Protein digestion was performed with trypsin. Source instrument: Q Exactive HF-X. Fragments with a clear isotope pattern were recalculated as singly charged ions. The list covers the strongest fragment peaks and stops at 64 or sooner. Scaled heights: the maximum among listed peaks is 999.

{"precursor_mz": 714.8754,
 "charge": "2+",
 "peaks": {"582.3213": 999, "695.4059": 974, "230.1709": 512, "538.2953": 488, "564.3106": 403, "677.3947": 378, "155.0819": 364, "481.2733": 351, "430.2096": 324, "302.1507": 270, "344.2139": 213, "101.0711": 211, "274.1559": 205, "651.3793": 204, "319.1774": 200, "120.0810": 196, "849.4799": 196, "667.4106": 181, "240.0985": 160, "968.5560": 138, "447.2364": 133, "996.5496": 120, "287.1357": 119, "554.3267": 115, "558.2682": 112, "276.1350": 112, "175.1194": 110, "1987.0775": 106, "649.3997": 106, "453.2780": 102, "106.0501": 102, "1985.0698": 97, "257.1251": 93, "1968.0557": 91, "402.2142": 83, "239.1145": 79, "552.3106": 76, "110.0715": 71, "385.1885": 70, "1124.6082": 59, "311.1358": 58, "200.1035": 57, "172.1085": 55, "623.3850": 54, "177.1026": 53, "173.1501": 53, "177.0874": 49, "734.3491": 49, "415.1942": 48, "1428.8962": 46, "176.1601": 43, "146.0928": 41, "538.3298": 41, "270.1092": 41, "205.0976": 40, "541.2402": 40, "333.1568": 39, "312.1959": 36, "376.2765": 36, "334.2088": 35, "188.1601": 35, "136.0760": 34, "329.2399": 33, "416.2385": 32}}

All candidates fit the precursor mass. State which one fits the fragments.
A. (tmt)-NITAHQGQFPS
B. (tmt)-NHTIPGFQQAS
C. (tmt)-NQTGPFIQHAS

(tmt)-NHTIPGFQQAS, listed as B. Matched b and y ion counts: 2 for A, 10 for B and 3 for C.

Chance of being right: 99%
Interpreted peaks:
101.07	imm Q
106.05	y1
110.07	imm H
120.08	imm F
155.08	int PG
172.11	int QA-CO
177.09	y2
177.10	int GF-CO
200.10	int QA
205.10	int GF
230.17	intact tag
239.11	int HT
257.13	int QQ
276.14	int FQ
287.14	y3-H2O
302.15	int PGF
333.16	int GFQ
344.21	b1
415.19	y4-H2O
416.24	b6-H2O^2
430.21	int PGFQ
453.28	a2
481.27	b2
554.33	a3
558.27	int PGFQQ
564.31	b3-H2O
582.32	b3
667.41	a4
677.39	b4-H2O
695.41	b4
734.35	y7
849.48	b6
968.56	a7
996.55	b7
1124.61	b8